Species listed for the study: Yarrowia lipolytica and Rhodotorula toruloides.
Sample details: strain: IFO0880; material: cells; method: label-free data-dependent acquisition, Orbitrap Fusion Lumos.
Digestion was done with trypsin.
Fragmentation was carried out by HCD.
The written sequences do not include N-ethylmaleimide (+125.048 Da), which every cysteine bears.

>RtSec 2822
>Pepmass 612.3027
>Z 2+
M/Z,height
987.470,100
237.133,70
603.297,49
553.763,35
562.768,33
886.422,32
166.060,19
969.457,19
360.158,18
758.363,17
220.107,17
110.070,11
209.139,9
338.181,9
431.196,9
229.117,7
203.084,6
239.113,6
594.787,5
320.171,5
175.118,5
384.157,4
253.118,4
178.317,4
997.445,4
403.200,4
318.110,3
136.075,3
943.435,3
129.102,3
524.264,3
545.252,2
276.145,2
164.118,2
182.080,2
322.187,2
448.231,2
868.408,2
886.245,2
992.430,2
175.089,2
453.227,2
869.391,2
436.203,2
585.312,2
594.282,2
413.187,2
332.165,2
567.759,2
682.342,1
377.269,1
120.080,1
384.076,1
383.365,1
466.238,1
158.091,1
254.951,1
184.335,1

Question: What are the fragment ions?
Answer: 175.118 is y1 +R, 322.187 is y2 +F, 453.227 is y3 +M, 524.264 is y4 +A, 758.363 is y6 +FS, 886.422 is y7 +Q, 987.470 is y8 +T, 562.768 is y9 2+ +H, 237.133 is b2 +VH, 338.181 is b3 +T, 466.238 is b4 +Q, 158.091 is y1-NH3, 436.203 is y3-NH3, 868.408 is y7-H2O, 869.391 is y7-NH3, 969.457 is y8-H2O, 553.763 is y9-H2O 2+, 320.171 is b3-H2O, 448.231 is b4-H2O, 209.139 is a2, 603.297 is prec-H2O 2+, 175.089 is int. AM-CO, 203.084 is int. AM, 239.113 is int. HT, 110.070 is imm. H, 120.080 is imm. F

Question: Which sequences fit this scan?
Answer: VHTQFSAMFR - confident

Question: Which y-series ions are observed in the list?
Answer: y1, y2, y3, y4, y6, y7, y8 and y9.